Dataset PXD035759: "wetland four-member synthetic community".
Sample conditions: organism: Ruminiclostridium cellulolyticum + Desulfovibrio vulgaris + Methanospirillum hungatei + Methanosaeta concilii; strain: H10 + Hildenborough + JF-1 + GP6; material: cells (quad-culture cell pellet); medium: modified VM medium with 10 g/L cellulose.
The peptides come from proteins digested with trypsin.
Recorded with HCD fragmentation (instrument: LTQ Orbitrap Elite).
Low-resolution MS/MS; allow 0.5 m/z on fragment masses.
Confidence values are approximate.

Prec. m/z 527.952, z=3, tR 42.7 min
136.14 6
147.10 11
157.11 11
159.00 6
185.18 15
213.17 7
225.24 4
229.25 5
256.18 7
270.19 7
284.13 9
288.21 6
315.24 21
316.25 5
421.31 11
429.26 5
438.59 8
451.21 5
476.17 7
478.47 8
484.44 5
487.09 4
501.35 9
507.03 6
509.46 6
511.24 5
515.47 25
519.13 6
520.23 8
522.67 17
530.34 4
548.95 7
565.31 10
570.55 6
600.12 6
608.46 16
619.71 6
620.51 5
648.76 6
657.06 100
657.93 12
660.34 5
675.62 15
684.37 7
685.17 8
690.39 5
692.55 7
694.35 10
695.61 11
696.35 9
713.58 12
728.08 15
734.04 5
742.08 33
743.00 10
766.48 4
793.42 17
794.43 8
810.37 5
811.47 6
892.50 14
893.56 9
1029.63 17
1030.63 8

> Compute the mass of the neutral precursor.
1580.834 Da, where the mass equals 3 times (m/z − 1.00728).

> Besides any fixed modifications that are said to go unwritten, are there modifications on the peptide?
No, none.

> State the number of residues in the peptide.
Residues: 14.

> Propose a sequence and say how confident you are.
VGLPWHVVESYPAK
Estimated confidence: 0.99

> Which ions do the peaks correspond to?
657.06 -> y11^2, 742.08 -> y13^2, 515.47 -> y9^2, 315.24 -> y3, 793.42 -> y7, 1029.63 -> y9, 608.46 -> y10^2, 892.50 -> y8, 713.58 -> y12^2, 147.10 -> y1, 157.11 -> b2, 694.35 -> y6, 565.31 -> y5, 893.56 -> y8 iso1, 1030.63 -> y9 iso1, 794.43 -> y7 iso1, 270.19 -> b3, 509.46 -> b9^2, 136.14 -> imm Y, 690.39 -> b6

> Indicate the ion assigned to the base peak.
The peak at m/z 657.06 comes from y11^2, that is, the last 11 residues (PWHVVESYPAK), charge 2+.